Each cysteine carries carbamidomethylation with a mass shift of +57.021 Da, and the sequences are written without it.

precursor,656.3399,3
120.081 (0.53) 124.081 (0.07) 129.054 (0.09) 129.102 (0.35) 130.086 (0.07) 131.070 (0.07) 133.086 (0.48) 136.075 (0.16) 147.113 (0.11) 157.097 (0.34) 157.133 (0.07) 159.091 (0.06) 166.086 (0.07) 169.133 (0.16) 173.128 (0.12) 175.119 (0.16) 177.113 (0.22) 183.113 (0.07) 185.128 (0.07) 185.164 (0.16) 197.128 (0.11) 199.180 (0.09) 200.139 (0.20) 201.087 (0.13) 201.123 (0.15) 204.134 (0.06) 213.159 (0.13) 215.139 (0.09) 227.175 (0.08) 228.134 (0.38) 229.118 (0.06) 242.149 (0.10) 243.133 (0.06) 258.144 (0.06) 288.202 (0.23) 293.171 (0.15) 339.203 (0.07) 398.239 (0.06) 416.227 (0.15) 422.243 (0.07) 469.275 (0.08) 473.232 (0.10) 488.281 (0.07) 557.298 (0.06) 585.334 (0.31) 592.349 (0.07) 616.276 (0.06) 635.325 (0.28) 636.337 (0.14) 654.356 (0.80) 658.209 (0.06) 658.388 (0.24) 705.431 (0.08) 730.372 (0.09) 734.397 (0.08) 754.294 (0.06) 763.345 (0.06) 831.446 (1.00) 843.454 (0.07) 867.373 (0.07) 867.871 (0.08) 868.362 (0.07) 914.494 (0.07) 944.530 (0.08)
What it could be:
* [Carbamyl]-LAMQEFM[Oxidation]ILPVGAANFR | 0.85
Modifications: carbamylation on the N-terminus and oxidation on M7 | Molecular formula: C88H139N23O24S2 | Calculated monoisotopic mass: 1965.9805 Da | Intensity explained: 37% | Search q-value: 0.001 | Organism: Homo sapiens | Measured neutral mass: 1965.998 Da
Fragment ions:
- imm F, 120.081
- a1, 129.102
- b1, 157.097
- y1, 175.119
- a2, 200.139
- b2, 228.134
- y8(2+), 416.227
- b5, 616.276
- y6, 635.325
- y7, 734.397
- b6, 763.345
- y8, 831.446
- y9, 944.530

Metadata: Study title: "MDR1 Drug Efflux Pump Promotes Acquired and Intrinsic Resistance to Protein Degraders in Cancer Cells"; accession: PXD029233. Sample species: Homo sapiens. Sample details: strain: SUM159; material: cancer cells; resistance: MZ1-resistant; extract: total proteome. enzyme=trypsin. These are HCD spectra.